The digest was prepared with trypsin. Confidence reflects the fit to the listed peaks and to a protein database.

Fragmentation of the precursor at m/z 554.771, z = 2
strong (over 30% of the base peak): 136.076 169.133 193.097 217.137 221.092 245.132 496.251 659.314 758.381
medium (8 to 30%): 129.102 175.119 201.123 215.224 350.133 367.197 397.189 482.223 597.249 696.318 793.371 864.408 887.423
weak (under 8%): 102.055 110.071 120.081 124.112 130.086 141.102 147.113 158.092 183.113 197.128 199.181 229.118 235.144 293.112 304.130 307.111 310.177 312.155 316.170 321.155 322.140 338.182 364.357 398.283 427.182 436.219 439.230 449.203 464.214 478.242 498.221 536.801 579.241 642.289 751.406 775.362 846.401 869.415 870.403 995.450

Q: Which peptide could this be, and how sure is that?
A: IMAPVDN(deam)GYK
P(correct): 99%

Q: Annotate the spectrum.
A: 129.102 (y1-H2O), 130.086 (y1-NH3), 136.076 (imm Y), 147.113 (y1), 217.137 (a2), 245.132 (b2), 310.177 (y2), 312.155 (internal-PVD), 316.170 (b3), 367.197 (y3), 397.189 (y7 2+), 427.182 (internal-PVDN(deam)), 464.214 (y4-H2O), 482.223 (y4), 579.241 (y5-H2O), 597.249 (y5), 696.318 (y6), 775.362 (y7-H2O), 793.371 (y7), 846.401 (y8-H2O), 864.408 (y8), 995.450 (y9)